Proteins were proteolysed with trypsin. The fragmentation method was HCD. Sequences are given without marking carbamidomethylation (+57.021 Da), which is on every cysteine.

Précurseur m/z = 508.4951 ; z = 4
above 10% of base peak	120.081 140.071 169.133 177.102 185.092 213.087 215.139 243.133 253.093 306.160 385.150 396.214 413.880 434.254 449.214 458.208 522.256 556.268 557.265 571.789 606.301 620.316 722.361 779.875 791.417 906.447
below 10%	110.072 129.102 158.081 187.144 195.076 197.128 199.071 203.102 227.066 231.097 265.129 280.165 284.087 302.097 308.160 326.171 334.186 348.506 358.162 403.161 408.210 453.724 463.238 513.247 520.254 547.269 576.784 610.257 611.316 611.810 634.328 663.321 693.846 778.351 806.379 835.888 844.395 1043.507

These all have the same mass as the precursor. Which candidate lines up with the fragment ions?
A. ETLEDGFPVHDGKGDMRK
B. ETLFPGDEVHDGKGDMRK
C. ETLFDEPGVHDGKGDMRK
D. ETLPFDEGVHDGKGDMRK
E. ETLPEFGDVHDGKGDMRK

Answer: A, ETLEDGFPVHDGKGDMRK.

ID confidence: confident, 99%
Peak labels: 434.254 is y3+ +MRK; 606.301 is y5+ +GD; 791.417 is y7+ +GK; 396.214 is y7++; 906.447 is y8+ +D; 453.724 is y8++; 1043.507 is y9+ +H; 522.256 is y9++; 348.506 is y9+++; 571.789 is y10++ +V; 620.316 is y11++ +P; 413.880 is y11+++; 693.846 is y12++ +F; 722.361 is y13++ +G; 779.875 is y14++ +D; 520.254 is y14+++; 844.395 is y15++ +E; 231.097 is b2+ +ET; 129.102 is y1-H2O+; 513.247 is y9-H2O++; 611.316 is y11-H2O++; 835.888 is y15-NH3++; 213.087 is b2-H2O+; 326.171 is b3-H2O+; 203.102 is a2+; 169.133 is internal PV-CO; 187.144 is internal TL-CO; 197.128 is internal PV; 215.139 is internal TL; 243.133 is internal LE; 253.093 is internal HD; 284.087 is internal EDG-H2O; 302.097 is internal EDG; 334.186 is internal PVH; 358.162 is internal LED; 449.214 is internal PVHD; 634.328 is internal PVHDGK; 110.072 is immonium H; 120.081 is immonium F